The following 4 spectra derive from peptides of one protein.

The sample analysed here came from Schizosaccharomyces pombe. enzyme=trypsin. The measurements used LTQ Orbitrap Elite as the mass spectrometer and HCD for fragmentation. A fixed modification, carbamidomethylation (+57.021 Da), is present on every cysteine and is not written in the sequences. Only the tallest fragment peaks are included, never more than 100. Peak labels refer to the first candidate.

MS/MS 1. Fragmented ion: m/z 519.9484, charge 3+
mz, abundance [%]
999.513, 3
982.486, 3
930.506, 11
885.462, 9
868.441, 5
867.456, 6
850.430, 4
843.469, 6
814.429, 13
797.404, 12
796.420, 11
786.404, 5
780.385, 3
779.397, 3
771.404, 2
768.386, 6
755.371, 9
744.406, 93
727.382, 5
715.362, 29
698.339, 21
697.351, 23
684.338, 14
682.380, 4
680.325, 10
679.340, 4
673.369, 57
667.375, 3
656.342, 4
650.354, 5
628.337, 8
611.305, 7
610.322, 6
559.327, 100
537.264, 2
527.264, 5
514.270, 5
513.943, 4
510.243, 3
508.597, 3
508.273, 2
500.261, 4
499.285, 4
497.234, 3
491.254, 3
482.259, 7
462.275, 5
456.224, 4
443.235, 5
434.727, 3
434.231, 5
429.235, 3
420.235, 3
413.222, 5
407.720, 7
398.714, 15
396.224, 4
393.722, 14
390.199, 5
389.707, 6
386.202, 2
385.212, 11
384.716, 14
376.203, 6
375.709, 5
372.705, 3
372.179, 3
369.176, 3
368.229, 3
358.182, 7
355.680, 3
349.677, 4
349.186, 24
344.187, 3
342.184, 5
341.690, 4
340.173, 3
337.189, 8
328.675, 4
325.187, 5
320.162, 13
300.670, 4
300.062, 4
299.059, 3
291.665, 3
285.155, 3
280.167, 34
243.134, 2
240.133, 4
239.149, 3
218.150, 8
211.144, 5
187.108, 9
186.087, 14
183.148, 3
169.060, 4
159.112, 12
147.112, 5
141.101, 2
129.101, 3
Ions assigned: 129.101 is y1-H2O; 147.112 is y1; 159.112 is int. SV-CO; 183.148 is int. PI-CO; 186.087 is int. AN; 187.108 is int. SV; 211.144 is int. PI; 218.150 is y2; 239.149 is b2-H2O; 240.133 is b2-NH3; 243.134 is int. EL; 280.167 is y5++; 285.155 is int. VAN; 325.187 is int. NPI; 328.675 is y6-NH3++; 337.189 is y6++; 342.184 is int. PIM; 349.186 is y3; 349.677 is b6-NH3++; 358.182 is b6++; 369.176 is b3-NH3; 372.179 is int. ELE; 372.705 is y7++; 386.202 is b3; 396.224 is int. ANPI; 398.714 is b7-H2O++; 407.720 is b7++; 413.222 is int. PIMA; 429.235 is int. LESV; 434.231 is b8-H2O++; 434.727 is b8-NH3++; 443.235 is b8++; 456.224 is int. NPIM; 462.275 is y4; 482.259 is b4-NH3; 491.254 is b9-H2O++; 499.285 is b4; 500.261 is b9++; 513.943 is precursor-H2O+++; 514.270 is precursor-NH3+++; 559.327 is y5; 610.322 is b5-H2O; 611.305 is b5-NH3; 628.337 is b5; 656.342 is y6-NH3; 673.369 is y6; 697.351 is b6-H2O; 698.339 is b6-NH3; 715.362 is b6; 727.382 is y7-NH3; 744.406 is y7; 796.420 is b7-H2O; 797.404 is b7-NH3; 814.429 is b7; 843.469 is y8; 867.456 is b8-H2O; 868.441 is b8-NH3; 885.462 is b8; 930.506 is y9; 982.486 is b9-NH3; 999.513 is b9
Ranking:
1) QKELESVANPIMAK 0.99

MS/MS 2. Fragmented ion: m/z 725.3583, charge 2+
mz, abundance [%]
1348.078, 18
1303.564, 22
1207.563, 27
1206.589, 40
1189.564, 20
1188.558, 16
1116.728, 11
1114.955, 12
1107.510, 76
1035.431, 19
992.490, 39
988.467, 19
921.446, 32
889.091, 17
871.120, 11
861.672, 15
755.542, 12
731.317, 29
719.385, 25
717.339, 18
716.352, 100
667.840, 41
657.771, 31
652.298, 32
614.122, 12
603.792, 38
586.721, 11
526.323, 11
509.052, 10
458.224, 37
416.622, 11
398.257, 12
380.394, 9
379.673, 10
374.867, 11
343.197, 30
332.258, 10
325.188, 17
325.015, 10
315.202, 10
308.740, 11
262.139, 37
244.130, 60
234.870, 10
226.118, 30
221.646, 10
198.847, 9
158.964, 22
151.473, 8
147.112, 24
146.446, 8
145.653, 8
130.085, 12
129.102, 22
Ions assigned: 129.102 is y1-H2O; 130.085 is y1-NH3; 147.112 is y1; 226.118 is b2-H2O; 244.130 is b2; 262.139 is y2; 315.202 is a3; 325.188 is b3-H2O; 343.197 is b3; 458.224 is b4; 603.792 is y11++; 652.298 is b12++; 667.840 is y12++; 716.352 is precursor-H2O++; 719.385 is y6; 731.317 is b7; 921.446 is y8; 988.467 is b9; 992.490 is y9; 1107.510 is y10; 1188.558 is b11; 1189.564 is y11-NH3; 1206.589 is y11
Ranking:
1) DKVDASDKETVDK 0.99

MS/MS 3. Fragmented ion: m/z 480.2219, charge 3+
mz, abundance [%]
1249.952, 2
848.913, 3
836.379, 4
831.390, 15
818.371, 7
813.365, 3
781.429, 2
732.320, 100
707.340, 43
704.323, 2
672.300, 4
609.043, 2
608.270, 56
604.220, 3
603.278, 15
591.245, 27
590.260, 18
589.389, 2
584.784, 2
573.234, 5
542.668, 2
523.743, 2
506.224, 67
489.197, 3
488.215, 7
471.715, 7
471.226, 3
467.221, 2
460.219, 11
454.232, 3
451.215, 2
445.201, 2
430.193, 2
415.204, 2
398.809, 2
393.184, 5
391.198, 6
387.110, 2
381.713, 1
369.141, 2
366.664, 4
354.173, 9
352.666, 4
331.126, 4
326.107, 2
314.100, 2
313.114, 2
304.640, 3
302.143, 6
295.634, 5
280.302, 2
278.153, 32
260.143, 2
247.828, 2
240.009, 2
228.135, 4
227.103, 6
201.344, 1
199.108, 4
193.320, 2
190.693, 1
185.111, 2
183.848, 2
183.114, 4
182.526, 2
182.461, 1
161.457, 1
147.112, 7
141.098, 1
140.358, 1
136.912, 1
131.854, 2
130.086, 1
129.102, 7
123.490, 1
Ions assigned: 129.102 is y1-H2O; 130.086 is y1-NH3; 147.112 is y1; 199.108 is int. PE-CO; 227.103 is int. PE; 228.135 is int. VQ; 260.143 is y2-H2O; 278.153 is y2; 295.634 is y5-H2O++; 302.143 is b5++; 304.640 is y5++; 313.114 is int. QSD-H2O; 331.126 is int. QSD; 354.173 is y6++; 366.664 is b6++; 391.198 is b3; 393.184 is y3; 430.193 is int. VQSD; 454.232 is int. PEVQ; 467.221 is y8++; 471.226 is b8-H2O++; 471.715 is b8-NH3++; 488.215 is b4-H2O; 489.197 is b4-NH3; 506.224 is b4; 523.743 is b9++; 590.260 is y5-H2O; 591.245 is y5-NH3; 603.278 is b5; 608.270 is y5; 704.323 is a6; 707.340 is y6; 732.320 is b6; 818.371 is y7-H2O; 831.390 is b7; 836.379 is y7
Ranking:
1) KFDDPEVQSDMK 0.99

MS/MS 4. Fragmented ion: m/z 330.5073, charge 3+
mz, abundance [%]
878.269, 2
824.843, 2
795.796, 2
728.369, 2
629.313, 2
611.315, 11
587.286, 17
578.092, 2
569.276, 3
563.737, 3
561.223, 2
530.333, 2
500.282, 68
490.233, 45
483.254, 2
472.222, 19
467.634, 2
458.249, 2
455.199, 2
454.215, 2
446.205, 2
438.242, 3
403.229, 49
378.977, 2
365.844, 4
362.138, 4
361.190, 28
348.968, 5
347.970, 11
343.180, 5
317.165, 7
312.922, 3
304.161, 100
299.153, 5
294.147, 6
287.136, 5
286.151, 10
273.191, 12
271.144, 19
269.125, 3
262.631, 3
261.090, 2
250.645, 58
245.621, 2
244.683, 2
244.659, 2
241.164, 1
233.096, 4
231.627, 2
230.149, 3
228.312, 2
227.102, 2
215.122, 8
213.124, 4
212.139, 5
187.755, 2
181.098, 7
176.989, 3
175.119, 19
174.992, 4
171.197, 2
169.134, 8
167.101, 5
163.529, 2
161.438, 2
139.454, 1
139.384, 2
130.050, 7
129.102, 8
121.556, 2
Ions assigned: 175.119 is y1; 181.098 is b3++; 212.139 is b2-H2O; 213.124 is b2-NH3; 227.102 is int. EP; 230.149 is b2; 233.096 is int. TM; 245.621 is b4++; 250.645 is y4++; 261.090 is int. ME; 286.151 is y2-H2O; 287.136 is y2-NH3; 294.147 is b5++; 304.161 is y2; 343.180 is b3-H2O; 361.190 is b3; 362.138 is int. TME; 403.229 is y3; 472.222 is b4-H2O; 483.254 is y4-NH3; 490.233 is b4; 500.282 is y4; 569.276 is b5-H2O; 587.286 is b5; 611.315 is y5-H2O
Ranking:
1) KTMEPVER 0.99

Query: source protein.
Probable heat shock protein ssa2 (ssa2, O59855).

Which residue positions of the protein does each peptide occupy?
KFDDPEVQSDMK (75-86), KTMEPVER (310-317), DKVDASDKETVDK (558-570), QKELESVANPIMAK (594-607).

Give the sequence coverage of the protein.
47 of 647 residues; coverage 7%.